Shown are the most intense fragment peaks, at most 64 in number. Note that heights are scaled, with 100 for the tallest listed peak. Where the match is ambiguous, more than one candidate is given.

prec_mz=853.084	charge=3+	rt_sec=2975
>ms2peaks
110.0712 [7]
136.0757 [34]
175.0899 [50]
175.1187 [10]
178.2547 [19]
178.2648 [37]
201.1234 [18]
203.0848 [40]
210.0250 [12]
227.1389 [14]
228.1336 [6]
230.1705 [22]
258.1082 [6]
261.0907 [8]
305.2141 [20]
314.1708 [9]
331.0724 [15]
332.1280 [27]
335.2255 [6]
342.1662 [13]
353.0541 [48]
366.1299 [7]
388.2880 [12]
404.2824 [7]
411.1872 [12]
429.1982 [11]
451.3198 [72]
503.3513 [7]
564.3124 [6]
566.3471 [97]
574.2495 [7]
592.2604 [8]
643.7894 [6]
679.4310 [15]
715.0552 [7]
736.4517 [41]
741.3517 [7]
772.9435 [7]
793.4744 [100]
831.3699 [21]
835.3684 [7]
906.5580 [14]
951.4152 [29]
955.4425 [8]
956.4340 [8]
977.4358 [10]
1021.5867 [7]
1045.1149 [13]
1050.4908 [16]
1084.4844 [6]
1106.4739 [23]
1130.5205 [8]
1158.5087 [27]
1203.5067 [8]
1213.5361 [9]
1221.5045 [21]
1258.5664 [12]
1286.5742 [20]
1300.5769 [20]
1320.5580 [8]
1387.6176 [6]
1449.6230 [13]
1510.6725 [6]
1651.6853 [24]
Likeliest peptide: AMEVDERPTEQYSDIGGLDK[TMTpro] (99%)
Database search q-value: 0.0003
Protein match: 26S proteasome regulatory subunit 6A (Psmc3, O88685)
Taxon: Mus musculus
Observed mass: 2556.230 Da
Interpreted peaks: 136.0757 is imm. Y, 175.0899 is a2+, 203.0848 is b2+, 228.1336 is IGG internal, 258.1082 is EQ internal, 261.0907 is ME internal, 305.2141 is cleaved tag, 332.1280 is b3+, 366.1299 is YSD internal, 451.3198 is y1+, 566.3471 is y2+, 643.7894 is b11++, 679.4310 is y3+, 736.4517 is y4+, 793.4744 is y5+, 831.3699 is b7+, 906.5580 is y6+, 1021.5867 is y7+, 1130.5205 is a10+, 1158.5087 is b10+, 1258.5664 is a11+, 1286.5742 is b11+, 1449.6230 is b12+, 1651.6853 is b14+

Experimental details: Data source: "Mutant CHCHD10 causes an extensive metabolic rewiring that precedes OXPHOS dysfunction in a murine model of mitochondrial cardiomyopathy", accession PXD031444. The sample material stems from Mus musculus. Enzyme: trypsin. Tandem mass spectra were obtained on Orbitrap Fusion Lumos by means of HCD fragmentation.